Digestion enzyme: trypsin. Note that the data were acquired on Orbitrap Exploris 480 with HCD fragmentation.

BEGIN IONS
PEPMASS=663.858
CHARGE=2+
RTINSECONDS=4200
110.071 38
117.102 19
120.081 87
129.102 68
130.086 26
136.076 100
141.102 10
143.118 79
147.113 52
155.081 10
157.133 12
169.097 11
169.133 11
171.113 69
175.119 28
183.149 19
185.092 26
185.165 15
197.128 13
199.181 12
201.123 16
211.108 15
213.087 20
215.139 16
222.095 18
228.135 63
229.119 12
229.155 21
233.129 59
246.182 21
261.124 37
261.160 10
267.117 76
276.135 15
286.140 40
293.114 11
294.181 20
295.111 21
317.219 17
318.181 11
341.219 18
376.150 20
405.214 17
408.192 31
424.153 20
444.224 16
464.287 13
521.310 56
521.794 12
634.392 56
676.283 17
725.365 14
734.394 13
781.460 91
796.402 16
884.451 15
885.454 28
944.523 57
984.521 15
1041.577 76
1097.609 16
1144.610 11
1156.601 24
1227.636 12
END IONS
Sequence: VADPYFLGFAVK
Assignment confidence: very strong
Matched intensity: 64%
Cleavages seen: 11 of 11
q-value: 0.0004
Observed mass: 1325.701 Da
Order not shown by the fragments: none
Fragment ions: [(147.113, "y1"), (246.182, "y2"), (317.219, "y3"), (464.287, "y4"), (521.310, "y5"), (634.392, "y6"), (781.460, "y7"), (944.523, "y8"), (1041.577, "y9"), (1156.601, "y10"), (1227.636, "y11"), (171.113, "b2"), (286.140, "b3"), (129.102, "y1-H2O"), (130.086, "y1-NH3"), (229.155, "y2-NH3"), (143.118, "a2"), (185.092, "internal DP-CO"), (213.087, "internal DP"), (233.129, "internal PY-CO"), (261.124, "internal PY"), (261.160, "internal FL"), (276.135, "internal GFA"), (318.181, "internal FLG"), (376.150, "internal DPY"), (408.192, "internal PYF"), (725.365, "internal PYFLGF"), (120.081, "Imm-F"), (136.076, "Imm-Y")]